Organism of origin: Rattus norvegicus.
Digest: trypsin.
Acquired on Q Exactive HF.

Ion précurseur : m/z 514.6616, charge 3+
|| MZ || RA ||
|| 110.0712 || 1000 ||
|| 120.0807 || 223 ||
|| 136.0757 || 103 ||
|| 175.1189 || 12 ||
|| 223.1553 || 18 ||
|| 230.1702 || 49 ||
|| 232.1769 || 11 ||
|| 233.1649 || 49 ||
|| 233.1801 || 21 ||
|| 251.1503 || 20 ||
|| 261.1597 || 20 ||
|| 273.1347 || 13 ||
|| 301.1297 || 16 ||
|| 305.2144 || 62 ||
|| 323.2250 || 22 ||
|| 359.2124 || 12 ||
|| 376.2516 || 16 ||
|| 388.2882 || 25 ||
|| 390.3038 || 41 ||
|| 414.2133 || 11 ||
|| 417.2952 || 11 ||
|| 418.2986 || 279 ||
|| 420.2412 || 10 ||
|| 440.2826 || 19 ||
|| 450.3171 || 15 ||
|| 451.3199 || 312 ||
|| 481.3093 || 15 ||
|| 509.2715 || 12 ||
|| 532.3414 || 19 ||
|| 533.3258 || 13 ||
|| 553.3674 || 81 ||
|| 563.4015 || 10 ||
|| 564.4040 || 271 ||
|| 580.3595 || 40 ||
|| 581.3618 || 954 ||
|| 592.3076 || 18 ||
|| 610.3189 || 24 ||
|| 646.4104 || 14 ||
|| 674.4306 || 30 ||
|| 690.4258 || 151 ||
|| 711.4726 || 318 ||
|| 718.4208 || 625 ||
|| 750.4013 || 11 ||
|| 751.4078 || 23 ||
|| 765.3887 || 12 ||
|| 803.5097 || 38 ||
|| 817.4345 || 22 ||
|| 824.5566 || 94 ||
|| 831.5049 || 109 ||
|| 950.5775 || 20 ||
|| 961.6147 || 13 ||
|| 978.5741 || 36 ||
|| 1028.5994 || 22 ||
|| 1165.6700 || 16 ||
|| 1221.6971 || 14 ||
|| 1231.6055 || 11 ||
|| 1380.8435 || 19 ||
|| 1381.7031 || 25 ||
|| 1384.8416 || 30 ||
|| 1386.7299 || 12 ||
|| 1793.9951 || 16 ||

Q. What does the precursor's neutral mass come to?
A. 1540.963 Da; that is (m/z − 1.00728) times 3.

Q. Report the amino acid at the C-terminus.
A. Lysine [K].

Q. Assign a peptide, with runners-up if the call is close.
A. (tmtpro)-LYHLFLK(tmtpro)
Reliability: 99%

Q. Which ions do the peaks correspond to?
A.
110.0712  H immonium
581.3618  b2
718.4208  b3
711.4726  y3
451.3199  y1
418.2986  b1
564.4040  y2
120.0807  F immonium
690.4258  a3
831.5049  b4
136.0757  Y immonium
824.5566  y4
553.3674  a2
305.2144  intact tag
233.1649  internal-LF-CO
390.3038  a1
803.5097  a4
978.5741  b5
251.1503  internal-HL
950.5775  a5
261.1597  internal-LF
223.1553  internal-HL-CO
301.1297  internal-YH
481.3093  y5^2
961.6147  y5
273.1347  internal-YH-CO
414.2133  internal-YHL

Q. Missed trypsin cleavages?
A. Zero.

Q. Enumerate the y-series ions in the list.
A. y1, y2, y3, y4 and y5.

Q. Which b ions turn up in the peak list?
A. b1, b2, b3, b4 and b5.

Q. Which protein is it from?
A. Succinate--CoA ligase [GDP-forming] subunit beta, mitochondrial (Suclg2, A0A8I6AHY6), residues 238 to 244.